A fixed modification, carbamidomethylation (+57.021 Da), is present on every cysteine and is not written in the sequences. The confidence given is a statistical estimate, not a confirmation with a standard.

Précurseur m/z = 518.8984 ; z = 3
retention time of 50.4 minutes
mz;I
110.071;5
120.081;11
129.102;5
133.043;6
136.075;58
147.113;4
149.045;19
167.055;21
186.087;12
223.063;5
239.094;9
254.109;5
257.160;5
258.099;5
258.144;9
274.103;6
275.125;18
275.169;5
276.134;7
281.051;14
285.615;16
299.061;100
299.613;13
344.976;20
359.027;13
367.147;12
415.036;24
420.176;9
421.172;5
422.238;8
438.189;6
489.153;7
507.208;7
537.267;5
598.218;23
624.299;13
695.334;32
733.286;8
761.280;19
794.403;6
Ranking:
  HHYCYVASDFQK 0.99
Modified residues: only the fixed ones | Molecular formula: C70H95N19O20S | Protein: Actin-like protein 9 (ACTL9, Q8TC94) | Residues: 256-267 | Measured neutral mass: 1553.673 Da | Order not fixed by the main ion series: none
Peak identities: Imm-H = 110.071; Imm-F = 120.081; y1-H2O+ = 129.102; Imm-C(cam) = 133.043; Imm-Y = 136.075; y1+ = 147.113; y2-H2O+ = 257.160; y2-NH3+ = 258.144; internal-ASD = 274.103; b2+ = 275.125; y2+ = 275.169; internal-FQ = 276.134; b4++ = 299.613; b3-H2O+ = 420.176; internal-ASDF = 421.172; y3+ = 422.238; b3+ = 438.189; y4+ = 537.267; b4+ = 598.218; y5+ = 624.299; y6+ = 695.334; a5+ = 733.286; b5+ = 761.280; y7+ = 794.403

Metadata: The sample under study is from Homo sapiens. Sample details: material: ejaculated spermatozoa. The digesting enzyme was trypsin. Fragmented by HCD.